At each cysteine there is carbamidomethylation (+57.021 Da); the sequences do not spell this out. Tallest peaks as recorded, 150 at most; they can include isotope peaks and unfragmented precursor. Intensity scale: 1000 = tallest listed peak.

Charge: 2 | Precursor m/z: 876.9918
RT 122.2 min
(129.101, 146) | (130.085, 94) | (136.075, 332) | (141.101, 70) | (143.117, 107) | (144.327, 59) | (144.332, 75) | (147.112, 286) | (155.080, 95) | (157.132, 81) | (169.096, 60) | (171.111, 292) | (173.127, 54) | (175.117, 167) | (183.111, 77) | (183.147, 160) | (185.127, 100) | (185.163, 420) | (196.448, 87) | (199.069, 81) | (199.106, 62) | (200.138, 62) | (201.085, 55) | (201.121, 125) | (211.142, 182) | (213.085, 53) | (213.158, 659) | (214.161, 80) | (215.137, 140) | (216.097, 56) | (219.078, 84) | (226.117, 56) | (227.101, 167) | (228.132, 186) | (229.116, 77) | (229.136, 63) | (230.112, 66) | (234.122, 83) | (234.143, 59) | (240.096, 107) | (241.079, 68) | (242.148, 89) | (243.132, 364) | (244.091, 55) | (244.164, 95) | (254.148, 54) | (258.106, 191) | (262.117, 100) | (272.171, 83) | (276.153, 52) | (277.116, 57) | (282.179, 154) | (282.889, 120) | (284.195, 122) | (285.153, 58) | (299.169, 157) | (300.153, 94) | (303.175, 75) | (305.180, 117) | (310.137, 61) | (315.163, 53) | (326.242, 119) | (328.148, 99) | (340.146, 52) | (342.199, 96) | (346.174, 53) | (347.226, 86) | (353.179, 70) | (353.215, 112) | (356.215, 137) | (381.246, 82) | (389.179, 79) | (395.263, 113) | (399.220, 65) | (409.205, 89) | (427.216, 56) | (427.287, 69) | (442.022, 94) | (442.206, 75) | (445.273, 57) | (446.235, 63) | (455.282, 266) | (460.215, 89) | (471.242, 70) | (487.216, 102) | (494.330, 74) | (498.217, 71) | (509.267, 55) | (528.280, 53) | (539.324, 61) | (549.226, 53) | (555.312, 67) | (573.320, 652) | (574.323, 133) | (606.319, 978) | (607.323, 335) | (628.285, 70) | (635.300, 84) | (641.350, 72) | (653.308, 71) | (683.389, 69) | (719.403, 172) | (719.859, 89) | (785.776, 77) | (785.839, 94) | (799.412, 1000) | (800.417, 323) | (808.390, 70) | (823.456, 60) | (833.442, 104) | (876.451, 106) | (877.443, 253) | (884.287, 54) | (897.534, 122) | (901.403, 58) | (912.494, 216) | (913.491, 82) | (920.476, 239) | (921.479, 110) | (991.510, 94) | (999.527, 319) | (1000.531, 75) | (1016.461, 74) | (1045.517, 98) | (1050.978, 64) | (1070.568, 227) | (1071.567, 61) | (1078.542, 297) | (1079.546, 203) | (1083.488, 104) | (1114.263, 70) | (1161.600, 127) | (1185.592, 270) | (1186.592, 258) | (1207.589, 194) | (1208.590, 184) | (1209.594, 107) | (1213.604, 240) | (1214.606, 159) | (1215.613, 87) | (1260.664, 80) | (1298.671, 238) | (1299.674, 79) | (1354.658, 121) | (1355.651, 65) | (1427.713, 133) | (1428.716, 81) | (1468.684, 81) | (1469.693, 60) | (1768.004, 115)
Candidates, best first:
  IVIELDASLPEPETVK	highly likely
Modified residues: none
Calculated mass: 1751.9557 Da
Precursor mass error: +7.6 ppm
Bonds covered: 11 of 15
Observed mass: 1751.969 Da
Order not shown by the fragments: I1-V2, P10-E11, P12-E13, T14-V15
Peak identities: y1 (147.112), y3 (347.226), y5 (573.320), y7 (799.412), y8 (912.494), y9 (999.527), y10 (1070.568), y11 (1185.592), y12 (1298.671), y13 (1427.713), b2 (213.158), b3 (326.242), b4 (455.282), b6 (683.389), y1-H2O (129.101), y1-NH3 (130.085), y5-H2O (555.312), b8-H2O (823.456), a2 (185.163), a4 (427.287), int. LDA (300.153), int. PET-H2O (310.137), int. PET (328.148), int. VIE (342.199), int. IEL (356.215), int. SLPE (427.216), int. IELD (471.242), int. PEPETV (653.308), b2 13C (214.161), y5 13C (574.323), y7 13C (800.417), y8 13C (913.491), y9 13C (1000.531), y10 13C (1071.567), y11 13C (1186.592), y12 13C (1299.674), y13 13C (1428.716)
Probable second peptide in the scan: VALNFESASNLPGFSAK (2+), giving b2 (171.111), b3 (284.195), y3 (305.180), y5 (509.267), y6 (606.319), y7 (719.403), y8 (833.442), y9 (920.476), y10 (991.510), y11 (1078.542), y12 (1207.589), y13 (1354.658)

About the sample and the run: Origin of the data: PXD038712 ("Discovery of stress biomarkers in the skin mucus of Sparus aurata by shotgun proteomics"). The sample under study is from Sparus aurata. Experimental condition: material: skin mucus; treatment: repeated net-handling. The digest was prepared with trypsin. Spectra were acquired on Q Exactive.